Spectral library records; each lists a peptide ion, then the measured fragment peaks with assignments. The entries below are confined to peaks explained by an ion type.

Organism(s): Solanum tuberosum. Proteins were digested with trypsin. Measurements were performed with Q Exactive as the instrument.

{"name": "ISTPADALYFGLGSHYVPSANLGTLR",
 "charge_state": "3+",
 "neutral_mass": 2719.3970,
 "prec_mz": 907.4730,
 "x": [110.072, 120.082, 136.077, 228.136, 355.163, 468.246, 821.440, 894.975, 928.522, 976.507, 1027.591, 1033.048, 1068.558, 1126.081, 1161.601, 1190.654, 1210.122],
 "rel_int": [29, 26, 40, 11, 32, 16, 13, 20, 100, 27, 25, 16, 14, 16, 10, 17, 20],
 "label": ["Imm-H", "Imm-F", "Imm-Y", "internal GLG", "internal PADA", "internal PADAL", "y16++", "y17++", "y9", "y18++", "y10", "y19++", "y20++", "y21++", "y22++", "y11", "y23++"]}
Chance of being right: 99%

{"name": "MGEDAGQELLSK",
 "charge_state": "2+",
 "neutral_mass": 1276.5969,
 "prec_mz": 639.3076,
 "x": [102.056, 104.054, 147.111, 161.075, 189.071, 234.146, 245.076, 302.099, 315.132, 318.114, 347.230, 428.214, 433.139, 460.311, 589.356, 774.436, 845.474, 960.499, 1089.542, 1146.564],
 "rel_int": [32, 100, 26, 14, 51, 40, 7, 19, 11, 16, 24, 9, 9, 16, 15, 42, 26, 27, 7, 28],
 "label": ["Imm-E", "Imm-M", "y1", "a2", "b2", "y2", "internal ED", "internal GED", "internal GQE", "b3", "y3", "internal GQEL", "b4", "y4", "y5", "y7", "y8", "y9", "y10", "y11"]}
Chance of being right: 99%

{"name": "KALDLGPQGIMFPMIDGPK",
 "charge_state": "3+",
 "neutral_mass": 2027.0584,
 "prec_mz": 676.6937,
 "x": [104.054, 120.082, 129.101, 147.111, 185.130, 301.187, 379.195, 416.215, 428.253, 440.749, 457.215, 529.300, 541.334, 598.357, 660.337, 750.386, 757.391, 823.467, 863.471, 880.489, 904.461, 993.574, 1035.499, 1124.610],
 "rel_int": [35, 87, 57, 23, 16, 66, 27, 22, 8, 14, 15, 19, 12, 25, 18, 17, 100, 8, 11, 47, 35, 21, 29, 9],
 "label": ["Imm-M", "Imm-F", "y1-H2O", "y1", "internal AL", "y3", "y7++", "y4", "b4", "b9++", "internal PMID", "y5", "b5", "b6", "y6", "b14++", "y7", "b8", "b9-NH3", "b9", "y8", "b10", "y9", "b11"]}
Chance of being right: 99%